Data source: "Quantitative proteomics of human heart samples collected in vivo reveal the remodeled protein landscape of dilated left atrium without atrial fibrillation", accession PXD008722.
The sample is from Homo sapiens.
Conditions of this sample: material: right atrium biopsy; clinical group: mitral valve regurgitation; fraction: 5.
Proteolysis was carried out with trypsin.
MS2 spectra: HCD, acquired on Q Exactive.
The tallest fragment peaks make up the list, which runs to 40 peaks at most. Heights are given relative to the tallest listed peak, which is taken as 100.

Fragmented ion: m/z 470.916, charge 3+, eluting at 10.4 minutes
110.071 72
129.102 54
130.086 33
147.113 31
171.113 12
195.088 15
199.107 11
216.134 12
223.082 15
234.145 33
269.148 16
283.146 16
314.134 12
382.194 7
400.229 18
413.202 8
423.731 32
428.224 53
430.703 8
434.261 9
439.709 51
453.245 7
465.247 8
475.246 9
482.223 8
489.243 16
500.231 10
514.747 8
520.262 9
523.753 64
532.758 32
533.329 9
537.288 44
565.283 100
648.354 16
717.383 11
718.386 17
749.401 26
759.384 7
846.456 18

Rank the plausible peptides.
REAAHPTDVSISK
Conf.: very high

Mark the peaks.
110.071	imm. H
129.102	y1-H2O
130.086	y1-NH3
147.113	y1
171.113	internal PT-CO
199.107	internal PT
216.134	y2-H2O
234.145	y2
283.146	b5^2+
314.134	internal PTD
382.194	b7^2+
400.229	a4
413.202	internal PTDV
423.731	y8^2+
428.224	b4
430.703	b8-H2O^2+
434.261	y4
439.709	b8^2+
489.243	b9^2+
500.231	internal PTDVS
523.753	b10-H2O^2+
532.758	b10^2+
533.329	y5
537.288	a5
565.283	b5
648.354	y6
749.401	y7
846.456	y8

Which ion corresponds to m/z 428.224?
The ion b4 gives the peak at m/z 428.224; it corresponds to the first 4 residues (REAA), charge 1+.

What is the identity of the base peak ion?
m/z 565.283: b5, the first 5 residues (REAAH), charge 1+.